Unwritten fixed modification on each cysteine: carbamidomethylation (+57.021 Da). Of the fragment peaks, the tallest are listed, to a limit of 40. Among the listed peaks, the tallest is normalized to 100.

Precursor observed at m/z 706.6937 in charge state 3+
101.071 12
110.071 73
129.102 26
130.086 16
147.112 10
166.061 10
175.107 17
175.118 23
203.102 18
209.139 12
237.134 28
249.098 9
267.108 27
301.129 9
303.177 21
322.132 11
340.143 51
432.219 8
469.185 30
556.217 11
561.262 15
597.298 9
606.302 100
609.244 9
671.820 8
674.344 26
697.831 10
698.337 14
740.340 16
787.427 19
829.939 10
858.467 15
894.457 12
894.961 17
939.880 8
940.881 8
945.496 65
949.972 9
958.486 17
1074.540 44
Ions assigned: [(101.071, "imm(Q)"), (110.071, "imm(H)"), (175.118, "y1"), (249.098, "int. HE-18"), (267.108, "int. HE"), (303.177, "y2"), (340.143, "int. AMH"), (432.219, "y3"), (469.185, "int. AMHE"), (561.262, "y4"), (597.298, "y10-18(2+)"), (606.302, "y10(2+)"), (671.820, "y11(2+)"), (674.344, "y5"), (698.337, "y12-18(2+)"), (787.427, "y6"), (858.467, "y7"), (945.496, "y8"), (1074.540, "y9")]
Best candidate: (ac)-QRHIKAMHESALLEEQR (probable)
Elemental formula: C89H148N30O28S
Calculated mass: 2117.0800 Da
Protein match: Nuclear receptor corepressor 1 (NCOR1, O75376)
Position in protein: 961-977
Measured neutral mass: 2117.059 Da
Order not fixed by the main ion series: Q1-A6

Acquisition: The sample under study is from Homo sapiens. Sample details: method: strong cation exchange fractionation; extract: strong cation exchange peptide fraction; fraction: SCX fraction X. MS/MS fragmentation: HCD.